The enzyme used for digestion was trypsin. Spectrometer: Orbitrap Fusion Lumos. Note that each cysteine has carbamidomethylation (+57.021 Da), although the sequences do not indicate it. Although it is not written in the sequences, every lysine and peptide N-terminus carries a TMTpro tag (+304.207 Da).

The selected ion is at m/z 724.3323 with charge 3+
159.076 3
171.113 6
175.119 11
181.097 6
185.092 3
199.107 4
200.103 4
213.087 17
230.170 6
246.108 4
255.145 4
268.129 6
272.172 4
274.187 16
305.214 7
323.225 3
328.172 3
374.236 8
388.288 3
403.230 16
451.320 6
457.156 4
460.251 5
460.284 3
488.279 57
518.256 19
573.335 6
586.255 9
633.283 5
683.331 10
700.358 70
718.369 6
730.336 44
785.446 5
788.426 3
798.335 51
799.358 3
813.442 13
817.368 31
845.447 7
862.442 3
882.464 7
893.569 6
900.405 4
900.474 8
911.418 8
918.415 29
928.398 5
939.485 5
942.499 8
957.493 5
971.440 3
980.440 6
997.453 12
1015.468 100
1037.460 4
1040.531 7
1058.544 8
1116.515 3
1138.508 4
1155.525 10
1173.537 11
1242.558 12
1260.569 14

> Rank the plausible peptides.
#1 S[Phospho]NPDISGTPTSPDDEVR: 99%

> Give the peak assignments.
1015.468: y(9)
700.358: b(4)-H3PO4
488.279: b(2)-H3PO4
798.335: b(4)
730.336: y(6)
817.368: y(7)
918.415: y(8)
518.256: y(4)
213.087: internal PD
403.230: y(3)
274.187: y(2)
1260.569: y(12)
813.442: b(5)-H3PO4
1242.558: y(12)-H2O
997.453: y(9)-H2O
175.119: y(1)
1173.537: y(11)
1155.525: y(11)-H2O
586.255: b(2)
911.418: b(5)
900.474: b(6)-H3PO4
1058.544: b(8)-H3PO4
305.214: cleaved tag
181.097: internal TP-H2O
980.440: b(6)-H2O
171.113: internal TP-CO
633.283: y(5)
957.493: b(7)-H3PO4
246.108: internal SGT
1138.508: b(8)-H2O
457.156: internal PDDE
199.107: internal TP
1037.460: b(7)-H2O
900.405: y(8)-H2O
159.076: internal GT
1116.515: y(10)
799.358: y(7)-H2O
185.092: internal SP

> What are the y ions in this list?
y1, y2, y3, y4, y5, y6, y7, y8, y9, y10, y11 and y12.

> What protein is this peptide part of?
Dedicator of cytokinesis protein 7 (Dock7, Q8R1A4), residues 900 to 916.

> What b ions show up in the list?
b2, b4 and b5.